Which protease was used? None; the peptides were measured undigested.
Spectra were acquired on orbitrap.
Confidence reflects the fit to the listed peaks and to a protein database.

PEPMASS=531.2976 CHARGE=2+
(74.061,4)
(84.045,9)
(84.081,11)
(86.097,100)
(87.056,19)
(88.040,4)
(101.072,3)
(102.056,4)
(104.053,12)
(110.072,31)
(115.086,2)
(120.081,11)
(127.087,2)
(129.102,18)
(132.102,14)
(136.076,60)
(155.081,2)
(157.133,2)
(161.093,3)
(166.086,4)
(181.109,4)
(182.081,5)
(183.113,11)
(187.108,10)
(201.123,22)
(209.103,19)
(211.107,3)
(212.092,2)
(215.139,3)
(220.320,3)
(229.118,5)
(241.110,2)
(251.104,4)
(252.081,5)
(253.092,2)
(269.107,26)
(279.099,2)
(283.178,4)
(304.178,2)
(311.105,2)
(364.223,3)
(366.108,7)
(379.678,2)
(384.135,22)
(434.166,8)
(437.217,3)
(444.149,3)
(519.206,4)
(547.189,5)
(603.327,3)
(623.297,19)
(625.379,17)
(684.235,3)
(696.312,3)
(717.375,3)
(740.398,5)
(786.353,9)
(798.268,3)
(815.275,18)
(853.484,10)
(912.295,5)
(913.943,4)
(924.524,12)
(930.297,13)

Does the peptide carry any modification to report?
Nope.

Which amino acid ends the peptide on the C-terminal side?
L/I, leucine or isoleucine.

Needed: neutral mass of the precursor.
It comes to 1060.581 Da, via (m/z − 1.00728) × 2.

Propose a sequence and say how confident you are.
  HAIDHRLSI (very high)

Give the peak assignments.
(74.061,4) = ?
(84.045,9) = ?
(84.081,11) = ?
(86.097,100) = imm. L/I
(87.056,19) = ?
(88.040,4) = imm. D
(101.072,3) = ?
(102.056,4) = ?
(104.053,12) = ?
(110.072,31) = imm. H
(115.086,2) = ?
(120.081,11) = ?
(127.087,2) = ?
(129.102,18) = ?
(132.102,14) = y1
(136.076,60) = ?
(155.081,2) = ?
(157.133,2) = ?
(161.093,3) = ?
(166.086,4) = ?
(181.109,4) = a2
(182.081,5) = ?
(183.113,11) = ?
(187.108,10) = ?
(201.123,22) = y2-H2O
(209.103,19) = b2
(211.107,3) = ?
(212.092,2) = ?
(215.139,3) = ?
(220.320,3) = ?
(229.118,5) = ?
(241.110,2) = ?
(251.104,4) = ?
(252.081,5) = ?
(253.092,2) = ?
(269.107,26) = ?
(279.099,2) = ?
(283.178,4) = ?
(304.178,2) = b3-H2O
(311.105,2) = ?
(364.223,3) = ?
(366.108,7) = ?
(379.678,2) = ?
(384.135,22) = ?
(434.166,8) = ?
(437.217,3) = b4
(444.149,3) = ?
(519.206,4) = ?
(547.189,5) = ?
(603.327,3) = ?
(623.297,19) = ?
(625.379,17) = y5
(684.235,3) = ?
(696.312,3) = ?
(717.375,3) = ?
(740.398,5) = y6
(786.353,9) = ?
(798.268,3) = ?
(815.275,18) = ?
(853.484,10) = y7
(912.295,5) = ?
(913.943,4) = ?
(924.524,12) = y8
(930.297,13) = ?

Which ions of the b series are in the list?
b2 and b4.

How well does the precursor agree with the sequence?
Calculation gives m/z 531.2962, hence an error of +2.7 ppm.